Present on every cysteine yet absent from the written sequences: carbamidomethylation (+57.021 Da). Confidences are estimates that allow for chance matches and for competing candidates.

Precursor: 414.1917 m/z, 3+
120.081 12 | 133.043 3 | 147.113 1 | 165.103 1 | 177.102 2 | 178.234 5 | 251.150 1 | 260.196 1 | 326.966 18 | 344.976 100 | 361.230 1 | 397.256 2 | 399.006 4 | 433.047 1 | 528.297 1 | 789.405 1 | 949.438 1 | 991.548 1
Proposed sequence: SGFCNFMHLK - probable
Precursor error: +0.3 ppm; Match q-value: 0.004; Measured neutral mass: 1239.553 Da
Assignments: 120.08: Imm-F, 133.04: Imm-C(cam), 147.11: y1, 260.20: y2, 397.26: y3, 528.30: y4, 789.41: y6, 949.44: y7

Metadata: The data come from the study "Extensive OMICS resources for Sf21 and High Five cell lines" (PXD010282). Species listed for the study: Spodoptera frugiperda and Trichoplusia ni. Experimental condition: strain: High Five; material: cells; extract: tryptic peptides, high pH reversed-phase prefractionated; method: MaxQuant Andromeda peak list, HCD FTMS. The proteins were cleaved with trypsin. Note that fragments of known charge are reported as if singly charged.